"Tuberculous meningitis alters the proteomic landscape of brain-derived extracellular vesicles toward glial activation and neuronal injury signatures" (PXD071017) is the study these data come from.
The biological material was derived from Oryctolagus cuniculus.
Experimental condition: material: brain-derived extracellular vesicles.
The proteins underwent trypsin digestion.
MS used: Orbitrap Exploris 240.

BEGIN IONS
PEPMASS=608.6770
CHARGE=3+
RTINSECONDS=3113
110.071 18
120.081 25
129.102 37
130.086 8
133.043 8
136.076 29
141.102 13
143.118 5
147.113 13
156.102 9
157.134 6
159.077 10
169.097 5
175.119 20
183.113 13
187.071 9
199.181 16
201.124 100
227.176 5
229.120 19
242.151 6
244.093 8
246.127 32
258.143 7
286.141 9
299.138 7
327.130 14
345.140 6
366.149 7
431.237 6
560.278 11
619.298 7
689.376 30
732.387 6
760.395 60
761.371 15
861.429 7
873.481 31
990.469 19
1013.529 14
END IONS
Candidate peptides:
1. EVIDLIKPDQVEGIQK (60%)
Measured neutral mass: 1823.009 Da
Annotated peaks: 147.113 y1 +K, 1013.529 y9, 229.120 b2 +EV, 129.102 y1-H2O, 130.086 y1-NH3, 258.143 y2-NH3, 201.124 a2, 286.141 internal VEG